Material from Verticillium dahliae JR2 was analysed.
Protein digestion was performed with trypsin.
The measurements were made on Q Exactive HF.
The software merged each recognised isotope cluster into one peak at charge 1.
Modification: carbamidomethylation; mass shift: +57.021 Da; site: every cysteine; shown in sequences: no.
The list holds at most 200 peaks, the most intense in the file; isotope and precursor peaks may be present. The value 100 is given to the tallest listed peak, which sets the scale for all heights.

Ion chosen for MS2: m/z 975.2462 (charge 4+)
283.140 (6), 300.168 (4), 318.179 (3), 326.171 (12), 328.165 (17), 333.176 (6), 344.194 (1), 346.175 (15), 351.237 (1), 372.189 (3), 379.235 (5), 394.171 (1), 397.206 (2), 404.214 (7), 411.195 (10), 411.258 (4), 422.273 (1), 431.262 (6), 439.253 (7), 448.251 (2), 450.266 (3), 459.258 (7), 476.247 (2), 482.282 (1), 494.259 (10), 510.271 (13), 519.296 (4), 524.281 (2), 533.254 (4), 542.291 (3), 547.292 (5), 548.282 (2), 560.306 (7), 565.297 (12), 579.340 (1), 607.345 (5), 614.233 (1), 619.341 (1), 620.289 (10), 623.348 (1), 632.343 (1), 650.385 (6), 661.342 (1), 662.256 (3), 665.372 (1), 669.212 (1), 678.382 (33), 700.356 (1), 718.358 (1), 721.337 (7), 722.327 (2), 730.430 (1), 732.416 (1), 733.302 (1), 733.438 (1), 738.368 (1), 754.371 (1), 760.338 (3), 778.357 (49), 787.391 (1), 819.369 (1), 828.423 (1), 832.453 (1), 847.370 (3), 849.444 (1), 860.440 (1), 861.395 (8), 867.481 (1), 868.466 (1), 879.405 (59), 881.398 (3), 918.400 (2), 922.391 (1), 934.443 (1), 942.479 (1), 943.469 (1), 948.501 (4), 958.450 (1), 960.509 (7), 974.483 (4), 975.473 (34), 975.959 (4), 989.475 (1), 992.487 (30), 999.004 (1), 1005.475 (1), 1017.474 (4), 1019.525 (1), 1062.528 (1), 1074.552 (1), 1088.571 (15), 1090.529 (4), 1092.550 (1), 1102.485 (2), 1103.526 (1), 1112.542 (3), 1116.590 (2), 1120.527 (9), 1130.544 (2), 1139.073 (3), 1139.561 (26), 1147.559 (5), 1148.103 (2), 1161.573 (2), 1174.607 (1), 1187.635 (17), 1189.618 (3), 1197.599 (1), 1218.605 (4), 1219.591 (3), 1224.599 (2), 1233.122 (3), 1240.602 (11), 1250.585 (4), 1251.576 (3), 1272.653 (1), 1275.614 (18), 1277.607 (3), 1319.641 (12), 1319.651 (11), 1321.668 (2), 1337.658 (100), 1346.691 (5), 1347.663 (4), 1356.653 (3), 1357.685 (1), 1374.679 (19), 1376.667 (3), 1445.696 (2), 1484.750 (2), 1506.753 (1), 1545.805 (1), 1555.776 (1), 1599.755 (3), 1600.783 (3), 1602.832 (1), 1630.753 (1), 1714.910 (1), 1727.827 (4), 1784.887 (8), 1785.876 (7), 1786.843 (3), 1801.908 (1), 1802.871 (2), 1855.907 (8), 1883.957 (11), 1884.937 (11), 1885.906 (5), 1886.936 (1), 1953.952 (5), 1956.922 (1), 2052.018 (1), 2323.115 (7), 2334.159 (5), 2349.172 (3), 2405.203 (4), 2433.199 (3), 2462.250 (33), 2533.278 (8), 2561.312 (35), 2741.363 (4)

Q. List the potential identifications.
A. APAPLDIPGQQVPFLGLHYFDGAGVPTFLTGTSEADAK
Confidence: 0.99
Not ruled out: n/a

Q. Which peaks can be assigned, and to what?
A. 283.140 int. PGQ | 318.179 int. FLG | 326.171 int. PLD | 328.165 int. PTF-H2O | 333.176 y3 | 344.194 int. VPF | 346.175 int. PTF | 379.235 int. PAPL | 397.206 int. APLD | 404.214 y4 | 411.195 int. PGQQ | 422.273 a5 | 431.262 int. FLGL | 439.253 int. PLDI | 450.266 b5 | 459.258 int. PTFL | 494.259 int. PAPLD | 533.254 y5 | 547.292 b6-H2O | 560.306 int. PTFLT | 565.297 b6 | 607.345 int. PAPLDI | 620.289 y6 | 650.385 a7 | 665.372 int. PFLGLH | 678.382 b7 | 721.337 y7 | 738.368 y15-H2O^2 | 760.338 y8-H2O | 778.357 y8 | 832.453 b9 | 861.395 y9-H2O | 879.405 y9 | 960.509 b10 | 992.487 y10 | 1088.571 b11 | 1139.073 b21^2 | 1139.561 y11 | 1187.635 b12 | 1240.602 y12 | 1272.653 b25-NH3^2 | 1319.651 y13-H2O | 1337.658 y13 | 1347.663 y26-NH3^2 | 2334.159 b22 | 2405.203 b23 | 2462.250 b24 | 2561.312 b25

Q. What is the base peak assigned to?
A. The identity of the m/z 1337.658 peak is y13: the last 13 residues (PTFLTGTSEADAK), charge 1+.

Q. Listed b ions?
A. b5, b6, b7, b9, b10, b11, b12, b21, b22, b23, b24 and b25.

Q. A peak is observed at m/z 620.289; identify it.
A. Identity of m/z 620.289: y6 - the last 6 residues (SEADAK), charge 1+.